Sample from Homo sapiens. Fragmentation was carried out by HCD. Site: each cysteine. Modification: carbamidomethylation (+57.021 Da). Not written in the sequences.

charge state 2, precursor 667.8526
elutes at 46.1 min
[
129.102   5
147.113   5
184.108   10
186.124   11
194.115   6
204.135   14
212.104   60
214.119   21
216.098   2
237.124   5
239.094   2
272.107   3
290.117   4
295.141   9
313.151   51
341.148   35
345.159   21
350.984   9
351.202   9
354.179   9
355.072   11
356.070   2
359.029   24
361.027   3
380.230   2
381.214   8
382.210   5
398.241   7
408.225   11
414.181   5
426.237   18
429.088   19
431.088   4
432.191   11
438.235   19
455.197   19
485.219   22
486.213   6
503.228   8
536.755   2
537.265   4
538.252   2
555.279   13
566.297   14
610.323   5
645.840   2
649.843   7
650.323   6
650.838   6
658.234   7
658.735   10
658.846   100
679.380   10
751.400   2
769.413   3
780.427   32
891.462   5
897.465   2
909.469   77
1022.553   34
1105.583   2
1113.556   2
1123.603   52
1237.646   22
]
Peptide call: PNTIETLQSFGK
Confidence: 0.99
Runners-up: none close
Mods: none | Molecular formula: C59H95N15O20 | Precursor error: +2.1 ppm | Intensity explained: 67% | From protein: Presequence protease, mitochondrial (PITRM1, Q5JRX3) | Residues: 926-937 | Precursor neutral mass: 1333.691 Da | Order not shown by the fragments: none
Labelled peaks: 147.113: y1, 204.135: y2, 351.202: y3, 438.235: y4, 566.297: y5, 679.380: y6, 780.427: y7, 909.469: y8, 1022.553: y9, 1123.603: y10, 1237.646: y11, 212.104: b2, 313.151: b3, 426.237: b4, 555.279: b5, 769.413: b7, 897.465: b8, 129.102: y1-H2O, 186.124: y2-H2O, 891.462: y8-H2O, 1105.583: y10-H2O, 610.323: y11-H2O^2, 295.141: b3-H2O, 408.225: b4-H2O, 537.265: b5-H2O, 538.252: b5-NH3, 751.400: b7-H2O, 1113.556: b10-H2O, 184.108: a2, 398.241: a4, 658.846: parent-H2O^2, 216.098: NT internal